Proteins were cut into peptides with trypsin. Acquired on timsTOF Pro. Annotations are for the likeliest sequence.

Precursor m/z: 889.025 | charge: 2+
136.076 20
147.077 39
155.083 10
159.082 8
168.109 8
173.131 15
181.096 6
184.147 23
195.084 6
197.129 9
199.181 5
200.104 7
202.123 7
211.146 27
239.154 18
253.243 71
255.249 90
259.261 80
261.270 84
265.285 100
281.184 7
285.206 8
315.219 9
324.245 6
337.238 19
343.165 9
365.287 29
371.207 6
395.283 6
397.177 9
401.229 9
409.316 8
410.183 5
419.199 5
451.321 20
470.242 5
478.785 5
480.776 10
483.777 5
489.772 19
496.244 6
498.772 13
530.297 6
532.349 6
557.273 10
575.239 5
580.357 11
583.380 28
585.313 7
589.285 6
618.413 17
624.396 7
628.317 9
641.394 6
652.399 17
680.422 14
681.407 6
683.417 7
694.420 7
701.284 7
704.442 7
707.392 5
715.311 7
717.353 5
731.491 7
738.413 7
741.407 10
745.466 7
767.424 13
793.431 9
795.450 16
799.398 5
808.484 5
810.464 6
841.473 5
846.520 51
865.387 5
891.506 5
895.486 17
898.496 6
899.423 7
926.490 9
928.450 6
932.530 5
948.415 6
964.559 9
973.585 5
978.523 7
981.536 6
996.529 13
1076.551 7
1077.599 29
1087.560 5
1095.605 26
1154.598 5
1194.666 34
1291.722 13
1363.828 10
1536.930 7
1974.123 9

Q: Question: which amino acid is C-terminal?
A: Q (glutamine).

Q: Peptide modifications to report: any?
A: Yes, it has a TMTpro tag on the N-terminus.

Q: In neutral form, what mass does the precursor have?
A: By the relation M = (m/z − 1.00728) × 2, M is 1776.035 Da.

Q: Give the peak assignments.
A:
imm. Y: 136.08
y1: 147.08
y5: 583.38
a3: 624.40
b3: 652.40
b4: 767.42
b5: 895.49
b6-H2O: 978.52
b6: 996.53
b7-H2O: 1077.60
b7: 1095.61
b8: 1194.67
b9: 1291.72

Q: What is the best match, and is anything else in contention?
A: (+304.21)-AYLDQTVVPILLQ
Match confidence: 0.99